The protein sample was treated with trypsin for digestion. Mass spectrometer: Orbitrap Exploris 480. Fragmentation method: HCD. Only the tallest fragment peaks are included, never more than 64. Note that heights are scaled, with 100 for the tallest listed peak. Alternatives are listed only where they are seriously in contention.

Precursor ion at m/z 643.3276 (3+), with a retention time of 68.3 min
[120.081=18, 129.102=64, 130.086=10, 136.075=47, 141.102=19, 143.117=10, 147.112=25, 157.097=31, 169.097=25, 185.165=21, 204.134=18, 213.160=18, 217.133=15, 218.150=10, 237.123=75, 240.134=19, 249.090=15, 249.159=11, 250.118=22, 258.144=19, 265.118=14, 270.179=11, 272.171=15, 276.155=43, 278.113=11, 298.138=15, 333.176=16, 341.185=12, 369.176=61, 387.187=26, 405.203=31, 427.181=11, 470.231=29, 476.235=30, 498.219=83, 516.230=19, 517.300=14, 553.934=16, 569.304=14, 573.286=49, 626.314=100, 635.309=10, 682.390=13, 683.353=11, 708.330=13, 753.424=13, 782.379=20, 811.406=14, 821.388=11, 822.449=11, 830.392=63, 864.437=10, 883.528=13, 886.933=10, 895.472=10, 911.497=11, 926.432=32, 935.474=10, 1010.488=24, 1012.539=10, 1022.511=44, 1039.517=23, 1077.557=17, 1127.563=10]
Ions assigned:
* 129.102 = y1-H2O
* 136.075 = imm(Y)
* 387.187 = y4-NH3
* 147.112 = y1
* 120.081 = imm(F)
* 333.176 = y3
* 517.300 = y5
* 811.406 = b6
* 249.159 = a2
* 130.086 = y1-NH3
* 218.150 = y2
ID: YIKENYPDQFIIADAK
Probability: 0.90
Modified residues: none; Matched intensity: 17%; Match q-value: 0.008; Order not shown by the fragments: Y1-Y6, P7-I11, I12-A13
Likely interfering peptide: GVLPFC[+57.0215]QDTGTAIVHGEK (3+), giving b2 157.097, b3 270.179, y2 276.155, y5 569.304, y6 682.390, y7 753.424, y9 911.497, y10 1012.539